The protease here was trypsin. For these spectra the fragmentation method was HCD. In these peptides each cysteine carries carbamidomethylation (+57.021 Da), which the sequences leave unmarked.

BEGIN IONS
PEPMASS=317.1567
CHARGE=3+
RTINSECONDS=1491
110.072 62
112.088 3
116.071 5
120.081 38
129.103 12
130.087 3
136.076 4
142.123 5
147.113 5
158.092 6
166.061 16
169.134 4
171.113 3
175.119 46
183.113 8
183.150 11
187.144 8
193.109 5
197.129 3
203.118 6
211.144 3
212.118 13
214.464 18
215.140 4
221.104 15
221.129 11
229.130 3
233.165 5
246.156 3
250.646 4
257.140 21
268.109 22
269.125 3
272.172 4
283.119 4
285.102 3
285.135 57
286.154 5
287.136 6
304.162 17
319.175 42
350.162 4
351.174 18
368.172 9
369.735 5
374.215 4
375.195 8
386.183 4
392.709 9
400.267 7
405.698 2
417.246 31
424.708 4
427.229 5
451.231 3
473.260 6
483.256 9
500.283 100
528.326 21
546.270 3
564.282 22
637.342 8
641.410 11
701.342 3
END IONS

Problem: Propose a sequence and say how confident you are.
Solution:
1. TFHM[Oxidation]LER, 99%

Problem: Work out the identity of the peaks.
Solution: imm(H) = 110.072, imm(R-17) = 112.088, imm(F) = 120.081, y1-17 = 158.092, y1 = 175.119, a2 = 221.129, y2-18 = 286.154, y2-17 = 287.136, y2 = 304.162, y5-64^2+ = 319.175, y5^2+ = 351.174, b3-18 = 368.172, b3 = 386.183, y6-64^2+ = 392.709, y3 = 417.246, y6^2+ = 424.708, y4-64 = 500.283, y4-18 = 546.270, y4 = 564.282, y5-64 = 637.342, y5 = 701.342

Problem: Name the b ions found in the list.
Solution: b3.

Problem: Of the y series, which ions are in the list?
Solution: y1, y2, y3, y4, y5 and y6.

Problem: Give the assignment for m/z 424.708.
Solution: The signal at m/z 424.708 corresponds to y6^2+, namely the last 6 residues (FHMLER), charge 2+.